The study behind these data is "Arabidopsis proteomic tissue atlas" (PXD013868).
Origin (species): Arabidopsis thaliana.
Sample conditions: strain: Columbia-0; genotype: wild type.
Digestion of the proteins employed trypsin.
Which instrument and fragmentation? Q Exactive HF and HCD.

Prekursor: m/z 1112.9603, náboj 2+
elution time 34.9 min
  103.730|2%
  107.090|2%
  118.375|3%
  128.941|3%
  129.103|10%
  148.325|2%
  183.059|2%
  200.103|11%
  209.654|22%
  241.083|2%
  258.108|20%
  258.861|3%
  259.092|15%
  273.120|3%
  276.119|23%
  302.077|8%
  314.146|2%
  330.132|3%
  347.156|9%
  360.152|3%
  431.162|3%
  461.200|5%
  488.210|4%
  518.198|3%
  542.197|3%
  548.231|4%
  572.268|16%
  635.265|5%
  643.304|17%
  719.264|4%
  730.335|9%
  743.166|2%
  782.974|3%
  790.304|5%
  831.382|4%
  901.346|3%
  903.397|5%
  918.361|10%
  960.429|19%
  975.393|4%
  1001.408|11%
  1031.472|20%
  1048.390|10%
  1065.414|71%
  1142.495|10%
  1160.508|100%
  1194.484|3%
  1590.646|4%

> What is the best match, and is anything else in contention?
AGEKGEASTEAEPM(+15.99)DASSNAQE
Assignment confidence: 0.99

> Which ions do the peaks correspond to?
200.103 = internal-AQ, 258.108 = b3, 259.092 = y2-NH3, 273.120 = internal-SNA, 276.119 = y2, 314.146 = internal-NAQ, 330.132 = y3-NH3, 347.156 = y3, 360.152 = internal-ASSN, 431.162 = internal-PM(+15.99)DA, 461.200 = y4, 548.231 = y5, 572.268 = b6, 635.265 = y6, 643.304 = b7, 730.335 = b8, 831.382 = b9, 960.429 = b10, 1031.472 = b11, 1048.390 = y10-NH3, 1065.414 = y10, 1142.495 = b12-H2O, 1160.508 = b12, 1590.646 = b16